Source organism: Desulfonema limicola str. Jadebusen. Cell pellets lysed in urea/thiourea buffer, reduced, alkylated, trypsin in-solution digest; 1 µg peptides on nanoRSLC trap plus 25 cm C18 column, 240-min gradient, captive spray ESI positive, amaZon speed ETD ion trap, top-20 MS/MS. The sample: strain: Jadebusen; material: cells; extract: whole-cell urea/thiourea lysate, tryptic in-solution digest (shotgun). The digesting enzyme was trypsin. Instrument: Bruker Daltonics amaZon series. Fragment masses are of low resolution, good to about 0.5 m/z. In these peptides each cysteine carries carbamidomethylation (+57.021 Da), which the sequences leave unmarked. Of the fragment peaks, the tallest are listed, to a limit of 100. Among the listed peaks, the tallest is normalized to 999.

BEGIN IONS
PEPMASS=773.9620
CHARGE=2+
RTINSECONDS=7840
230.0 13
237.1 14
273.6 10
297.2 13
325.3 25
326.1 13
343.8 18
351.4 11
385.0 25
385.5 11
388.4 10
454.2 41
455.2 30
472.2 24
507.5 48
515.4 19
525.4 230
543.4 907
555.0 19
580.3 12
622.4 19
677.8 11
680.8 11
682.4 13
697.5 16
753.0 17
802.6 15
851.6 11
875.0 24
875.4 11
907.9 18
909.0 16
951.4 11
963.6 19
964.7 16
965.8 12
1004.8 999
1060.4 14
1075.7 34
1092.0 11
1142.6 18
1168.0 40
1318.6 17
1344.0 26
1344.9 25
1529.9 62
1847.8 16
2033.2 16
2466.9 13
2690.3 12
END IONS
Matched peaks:
388.4: y4
697.5: y7
1004.8: y10
1075.7: y11
385.0: b4
472.2: b5
543.4: b6
963.6: b10
1344.0: b14
454.2: b5-H2O
525.4: b6-H2O
Likeliest peptide: LAEASAPPILPVAIGK (very high)
Chemical formula: C72H123N17O20
Mass error: -2.3 ppm
Species: Desulfonema limicola
Order not fixed by the main ion series: L1-A4, P7-I9, P11-V12, A13-I14, G15-K16